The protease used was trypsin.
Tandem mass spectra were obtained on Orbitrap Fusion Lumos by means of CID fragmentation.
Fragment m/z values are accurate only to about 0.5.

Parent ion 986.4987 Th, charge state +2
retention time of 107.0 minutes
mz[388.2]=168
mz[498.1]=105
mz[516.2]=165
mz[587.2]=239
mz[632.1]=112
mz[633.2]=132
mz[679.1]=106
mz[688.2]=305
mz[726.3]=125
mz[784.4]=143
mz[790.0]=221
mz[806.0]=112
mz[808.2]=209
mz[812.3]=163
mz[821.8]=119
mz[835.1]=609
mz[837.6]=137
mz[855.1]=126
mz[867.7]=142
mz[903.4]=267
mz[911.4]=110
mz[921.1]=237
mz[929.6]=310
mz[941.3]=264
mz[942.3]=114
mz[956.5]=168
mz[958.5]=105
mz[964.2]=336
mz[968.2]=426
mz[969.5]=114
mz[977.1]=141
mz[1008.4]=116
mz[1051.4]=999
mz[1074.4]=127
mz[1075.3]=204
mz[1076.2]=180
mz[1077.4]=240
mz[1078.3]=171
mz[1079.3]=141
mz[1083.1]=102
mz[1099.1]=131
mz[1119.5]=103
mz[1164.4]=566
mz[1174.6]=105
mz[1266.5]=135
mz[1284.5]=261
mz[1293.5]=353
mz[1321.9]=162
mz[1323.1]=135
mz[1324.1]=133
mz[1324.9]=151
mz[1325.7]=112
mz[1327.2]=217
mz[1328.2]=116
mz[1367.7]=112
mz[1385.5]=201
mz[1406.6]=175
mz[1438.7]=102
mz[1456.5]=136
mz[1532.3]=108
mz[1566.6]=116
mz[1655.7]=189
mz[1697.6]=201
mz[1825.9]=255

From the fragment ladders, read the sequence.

Charge 2+ and m/z 986.4987 put the neutral mass of the precursor at 1970.983 Da.

y ladder, starting at 19.018 for water plus a proton, read from the C-terminus:
y 388.2: +369.2 = a stretch of undetermined residues
y 516.2: +128.0 = K/Q
y 587.2: +71.0 = A
y 688.2: +101.0 = T
y 835.1: +146.9 = F
y 964.2: +129.1 = E
y 1051.4: +87.2 = S
y 1164.4: +113.0 = L/I
y 1293.5: +129.1 = E
y 1406.6: +113.1 = L/I
Remainder from the last y ion to MH+: 565.4 = a stretch of undetermined residues

We read the b series from the N-terminus, starting from a proton (1.007):
b 679.1: +678.1 = a stretch of undetermined residues
b 808.2: +129.1 = E
b 921.1: +112.9 = L/I
b 1008.4: +87.3 = S
b 1284.5: +276.1 = tentatively E + F, or E + M(+15.99), or L/I + Y, order unknown
b 1385.5: +101.0 = T
b 1456.5: +71.0 = A
b 1697.6: +241.1 = tentatively K/Q + L/I, order unknown
b 1825.9: +128.3 = K/Q
Last b ion to MH+ minus water: 128.1 = K/Q

The complement of y 388.2 lies 112.8 from b 1697.6: L/I

These steps get as far as [565.4 Da]LELSEFTA(K/Q)L(K/Q)(K/Q), leaving the gaps open. Each L may be isoleucine.

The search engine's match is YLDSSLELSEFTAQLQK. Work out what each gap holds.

565.4 = YLDSS (calculated 565.238)
The whole peptide comes to 1970.984 Da, against 1970.983 measured.

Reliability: 99%
Ions assigned: 388.2: y3, 498.1: y4-H2O, 516.2: y4, 587.2: y5, 679.1: b6, 688.2: y6, 808.2: b7, 835.1: y7, 903.4: b8-H2O, 921.1: b8, 964.2: y8, 1008.4: b9, 1051.4: y9, 1119.5: b10-H2O, 1164.4: y10, 1266.5: b11-H2O, 1284.5: b11, 1293.5: y11, 1385.5: b12, 1406.6: y12, 1456.5: b13, 1566.6: b14-H2O, 1697.6: b15, 1825.9: b16